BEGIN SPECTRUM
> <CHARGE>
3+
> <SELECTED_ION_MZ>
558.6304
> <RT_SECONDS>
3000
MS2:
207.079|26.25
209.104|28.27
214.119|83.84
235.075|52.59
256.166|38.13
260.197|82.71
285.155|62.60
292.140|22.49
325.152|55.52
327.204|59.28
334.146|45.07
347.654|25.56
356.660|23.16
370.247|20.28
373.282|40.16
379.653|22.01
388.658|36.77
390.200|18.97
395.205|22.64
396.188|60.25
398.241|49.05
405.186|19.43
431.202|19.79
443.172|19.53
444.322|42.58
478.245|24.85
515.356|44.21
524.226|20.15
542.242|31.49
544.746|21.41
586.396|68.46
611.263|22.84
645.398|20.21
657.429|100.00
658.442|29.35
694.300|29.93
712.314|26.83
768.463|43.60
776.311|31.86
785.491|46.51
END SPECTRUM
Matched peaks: {"657.429": "y7+", "214.119": "AAA internal", "260.197": "y2+", "586.396": "y6+", "285.155": "AAAA internal", "327.204": "AAAL internal", "235.075": "b2+", "785.491": "y8+", "334.146": "b3+", "515.356": "y5+", "768.463": "y8-NH3+", "444.322": "y4+", "373.282": "y3+", "256.166": "AAL internal", "388.658": "b7++", "776.311": "b7+", "542.242": "b5+", "209.104": "AH internal", "712.314": "b7-CH4SO+", "207.079": "a2+", "478.245": "b5-CH4SO+", "395.205": "SVAH internal", "379.653": "b7-H2O++", "544.746": "b10++", "524.226": "b5-H2O+", "443.172": "AHM(ox)S internal", "405.186": "b4+"}
ID: M(ox)SVAHM(ox)SLQAAAALLK
Confidence in the match: secure
Modified residues: oxidation on M1 and oxidation on M6
Formula: C71H124N20O22S2
Mass error: +3.2 ppm
Share of listed intensity explained: 74%
Cleavages seen: 12 of 15
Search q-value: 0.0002
Species: Homo sapiens
Order not fixed by the main ion series: M1-S2, M6-S7, L15-K16

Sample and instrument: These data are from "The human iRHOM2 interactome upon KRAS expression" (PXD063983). The biological material was derived from Homo sapiens. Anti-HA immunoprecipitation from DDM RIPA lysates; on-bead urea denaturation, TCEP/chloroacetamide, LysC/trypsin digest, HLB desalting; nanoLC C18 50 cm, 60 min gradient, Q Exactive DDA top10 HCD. Sample conditions: material: cells (anti-HA immunoprecipitate); genotype: HA-iRhom2 wild type; treatment: GFP control; medium: DMEM high glucose with 10% FBS; extract: anti-HA pull-down, on-bead tryptic digest. The protease here was trypsin. Instrument = Q Exactive; fragmentation = HCD.